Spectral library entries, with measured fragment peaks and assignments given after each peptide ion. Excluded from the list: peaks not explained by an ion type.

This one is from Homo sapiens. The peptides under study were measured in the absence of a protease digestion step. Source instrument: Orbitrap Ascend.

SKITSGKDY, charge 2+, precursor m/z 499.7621
> [136.076:95] immonium Y
> [182.081:78] y1
> [198.124:64] b2-H2O
> [216.134:297] b2
> [273.156:46] int(SGK)
> [297.109:49] y2
> [311.208:82] b3-H2O
> [329.218:146] b3
> [388.183:45] int(SGKD)
> [482.227:87] y4
> [569.257:168] y5
> [670.303:439] y6
> [765.374:66] y7-H2O
> [783.389:373] y7
> [817.441:127] b8
> [998.513:999] precursor
ID confidence: very strong

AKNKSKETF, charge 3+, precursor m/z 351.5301
> [120.081:999] immonium F
> [166.086:323] y1
> [198.124:54] int(KS-H2O)
> [200.140:95] b2
> [216.135:58] int(KS)
> [243.145:85] int(KN)
> [267.134:49] y2
> [446.224:50] int(SKET)
> [524.272:54] y4
> [611.301:73] y5
> [739.401:46] y6
> [768.439:72] b7-H2O
> [786.447:53] b7
> [853.443:54] y7
> [859.500:50] a8
> [869.480:84] b8-H2O
> [887.496:99] b8
> [964.513:55] y8-NH3
> [981.542:71] y8
> [1052.569:104] precursor
ID confidence: very strong

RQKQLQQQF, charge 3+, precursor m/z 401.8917
> [120.081:999] immonium F
> [166.086:388] y1
> [277.119:48] y2-NH3
> [285.167:51] b2
> [383.222:138] b6-NH3 2+
> [391.736:47] b6 2+
> [455.767:40] b7 2+
ID confidence: very strong

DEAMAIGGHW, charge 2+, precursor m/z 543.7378
> [217.082:787] a2
> [245.077:798] b2
> [316.115:732] b3
> [456.199:497] y4
> [569.286:384] y5
> [640.320:999] y6
> [771.366:496] y7
> [842.399:791] y8
ID confidence: very strong